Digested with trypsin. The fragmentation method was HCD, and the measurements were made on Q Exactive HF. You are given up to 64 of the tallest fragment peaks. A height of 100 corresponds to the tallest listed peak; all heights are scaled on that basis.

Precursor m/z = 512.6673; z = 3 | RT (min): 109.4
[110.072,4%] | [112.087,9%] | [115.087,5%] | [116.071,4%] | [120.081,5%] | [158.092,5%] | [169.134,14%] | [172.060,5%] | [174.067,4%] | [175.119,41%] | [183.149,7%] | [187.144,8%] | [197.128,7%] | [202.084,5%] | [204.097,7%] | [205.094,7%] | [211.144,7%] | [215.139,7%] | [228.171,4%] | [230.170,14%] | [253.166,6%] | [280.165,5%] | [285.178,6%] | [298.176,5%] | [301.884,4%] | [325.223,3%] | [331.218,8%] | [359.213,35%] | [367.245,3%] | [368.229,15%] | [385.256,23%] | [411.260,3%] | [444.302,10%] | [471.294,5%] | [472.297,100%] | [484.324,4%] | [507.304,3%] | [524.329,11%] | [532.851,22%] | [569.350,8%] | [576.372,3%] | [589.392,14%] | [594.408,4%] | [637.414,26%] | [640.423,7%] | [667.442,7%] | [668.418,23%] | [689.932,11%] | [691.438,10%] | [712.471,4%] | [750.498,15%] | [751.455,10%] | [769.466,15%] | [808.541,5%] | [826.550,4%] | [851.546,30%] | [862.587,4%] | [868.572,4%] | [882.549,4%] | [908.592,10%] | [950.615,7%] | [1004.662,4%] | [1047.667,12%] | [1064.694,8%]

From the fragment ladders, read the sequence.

Precursor (3+) at m/z 512.6673: neutral mass 1534.980 Da.

y-ion ladder, read starting at the C-terminus, from H2O plus a proton (19.018):
y1 175.119: +156.101 = R
y3 385.256: +210.137 = a gap, perhaps L/I + P
y? 868.572: +483.316 = a gap, left open
y? 1064.694: +196.122 = a gap, perhaps P + V
Subtracting the last y ion from MH+: 471.29 = a gap, perhaps E + L/I, after taking off the terminal +229.16

From the N-terminus, the b series, with one proton (1.007) as its origin:
b1 359.213: +358.206 = E with the terminal +229.16
b2 472.297: +113.084 = L/I
b3 569.350: +97.053 = P
b4 668.418: +99.068 = V
b5 769.466: +101.048 = T
b6 882.549: +113.083 = L/I

Between the cleavages of b 882.549 and y 385.256, by the precursor mass: 269.19 = a gap, perhaps L/I + R

Putting the steps together: (+229.16)-ELPVTL(269.19 Da)(210.137 Da)R. This is not a full sequence. Read L as L or I.

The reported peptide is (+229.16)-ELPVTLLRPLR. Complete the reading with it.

- LR: calculated 269.185, observed 269.19
- PL: calculated 210.137, observed 210.137
Calculated mass 1534.976 Da; observed 1534.980 Da.

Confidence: 0.99
Marked peaks:
472.297 b2
175.119 y1
359.213 b1
851.546 y7-NH3
637.414 y5-NH3
385.256 y3
668.418 b4
532.851 y9²⁺
769.466 b5
368.229 y3-NH3
750.498 y6-NH3
589.392 y10²⁺
230.170 whole tag
169.134 internal-PV-CO
1047.667 y9-NH3
524.329 y4-NH3
751.455 b5-H2O
444.302 a2
112.087 immonium R-NH3
331.218 a1
1064.694 y9
569.350 b3
187.144 internal-TL-CO
211.144 internal-LP
183.149 internal-LP-CO
640.423 a4
950.615 y8-NH3
215.139 internal-TL
197.128 internal-PV
298.176 internal-PVT
280.165 internal-PVT-H2O
158.092 y1-NH3
868.572 y7
484.324 y8²⁺
882.549 b6
411.260 internal-LPVT
367.245 y3-H2O
576.372 b8²⁺